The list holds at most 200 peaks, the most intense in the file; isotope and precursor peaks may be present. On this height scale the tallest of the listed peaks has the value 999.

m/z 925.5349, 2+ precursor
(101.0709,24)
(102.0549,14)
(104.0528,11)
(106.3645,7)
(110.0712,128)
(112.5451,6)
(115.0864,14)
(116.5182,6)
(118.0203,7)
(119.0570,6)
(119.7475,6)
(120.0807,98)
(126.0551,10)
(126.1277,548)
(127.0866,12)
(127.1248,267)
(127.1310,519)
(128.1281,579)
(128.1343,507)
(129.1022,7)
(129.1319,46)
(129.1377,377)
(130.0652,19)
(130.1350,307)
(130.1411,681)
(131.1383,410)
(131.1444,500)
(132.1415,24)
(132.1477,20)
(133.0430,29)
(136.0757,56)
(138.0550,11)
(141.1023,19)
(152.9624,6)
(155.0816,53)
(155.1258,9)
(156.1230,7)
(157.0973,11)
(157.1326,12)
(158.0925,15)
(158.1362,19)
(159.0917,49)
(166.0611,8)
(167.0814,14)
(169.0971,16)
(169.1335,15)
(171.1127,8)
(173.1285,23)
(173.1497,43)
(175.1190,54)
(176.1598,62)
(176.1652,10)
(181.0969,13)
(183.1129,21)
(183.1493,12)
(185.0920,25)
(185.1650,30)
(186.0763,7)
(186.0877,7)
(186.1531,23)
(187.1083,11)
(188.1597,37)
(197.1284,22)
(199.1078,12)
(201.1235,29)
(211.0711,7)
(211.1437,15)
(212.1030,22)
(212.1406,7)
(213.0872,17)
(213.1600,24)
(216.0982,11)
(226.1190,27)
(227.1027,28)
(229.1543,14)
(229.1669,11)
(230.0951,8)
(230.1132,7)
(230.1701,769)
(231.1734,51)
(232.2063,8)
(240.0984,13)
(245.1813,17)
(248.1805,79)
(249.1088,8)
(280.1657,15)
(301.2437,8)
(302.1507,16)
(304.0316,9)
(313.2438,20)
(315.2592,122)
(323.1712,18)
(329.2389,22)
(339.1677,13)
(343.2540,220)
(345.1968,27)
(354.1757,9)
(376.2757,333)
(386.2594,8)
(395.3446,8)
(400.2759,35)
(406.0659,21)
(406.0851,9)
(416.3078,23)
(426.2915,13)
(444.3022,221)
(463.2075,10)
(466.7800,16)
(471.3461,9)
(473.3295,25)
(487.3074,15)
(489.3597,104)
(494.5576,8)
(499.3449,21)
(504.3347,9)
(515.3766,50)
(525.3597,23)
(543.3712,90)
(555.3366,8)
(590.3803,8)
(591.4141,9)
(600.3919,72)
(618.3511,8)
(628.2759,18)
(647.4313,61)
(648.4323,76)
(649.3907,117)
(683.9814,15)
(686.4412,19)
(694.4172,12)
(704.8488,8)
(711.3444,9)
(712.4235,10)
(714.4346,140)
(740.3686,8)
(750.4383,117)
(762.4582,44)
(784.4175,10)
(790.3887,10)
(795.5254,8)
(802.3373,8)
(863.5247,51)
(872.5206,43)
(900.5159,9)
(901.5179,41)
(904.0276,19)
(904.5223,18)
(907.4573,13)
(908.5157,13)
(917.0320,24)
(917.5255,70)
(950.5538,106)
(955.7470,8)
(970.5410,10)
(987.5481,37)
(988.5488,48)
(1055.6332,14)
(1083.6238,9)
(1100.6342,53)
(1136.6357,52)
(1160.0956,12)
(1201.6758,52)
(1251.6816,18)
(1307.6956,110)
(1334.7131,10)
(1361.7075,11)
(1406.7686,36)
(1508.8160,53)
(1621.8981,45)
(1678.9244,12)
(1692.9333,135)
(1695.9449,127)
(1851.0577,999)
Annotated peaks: reporter = 126.1277 | reporter = 127.1248 | reporter = 127.1310 | reporter = 128.1281 | reporter = 128.1343 | reporter = 129.1319 | reporter = 129.1377 | reporter = 130.1350 | reporter = 130.1411 | reporter = 131.1383 | reporter = 131.1444 | reporter isotope = 132.1415 | reporter isotope = 132.1477 | immonium C(cam) = 133.0430 | immonium W = 159.0917 | tag ion = 230.1701 | tag ion isotope = 231.1734 | a1 = 315.2592 | b1 = 343.2540 | y1 = 376.2757 | a2 = 416.3078 | b2-H2O = 426.2915 | b2 = 444.3022 | y6-H2O++ = 466.7800 | y2-H2O = 471.3461 | y2 = 489.3597 | a3 = 515.3766 | b3-H2O = 525.3597 | b3 = 543.3712 | b4 = 600.3919 | y3 = 649.3907 | a5 = 686.4412 | b5 = 714.4346 | y4 = 750.4383 | y5 = 863.5247 | a6 = 872.5206 | b6 = 900.5159 | y6 = 950.5538 | b7 = 987.5481 | b8 = 1100.6342 | y7 = 1136.6357 | b9 = 1201.6758 | y9 = 1307.6956 | b10 = 1361.7075 | y10 = 1406.7686
Assignment: (tmt)-LTVGNWSLTC(cam)LK(tmt)
ID confidence: 99%
Other candidates: none close
Elemental formula: C78[13C]8H142N18[15N]2O22S
Explained intensity: 68%
Backbone bonds with an ion: 11 of 11
Protein match: E3 ubiquitin-protein ligase HECTD1 (HECTD1, Q9ULT8)
Position in protein: 753-764

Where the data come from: The sample analysed here came from Homo sapiens. Sample conditions: material: esophageal biopsy; multiplexed: Barrett's esophagus, paired adjacent normal and non-Barrett's control biopsies. Digestion was done with trypsin. MS instrument: Q Exactive HF-X. Where isotope peaks gave a fragment's charge, it was converted to its singly charged m/z.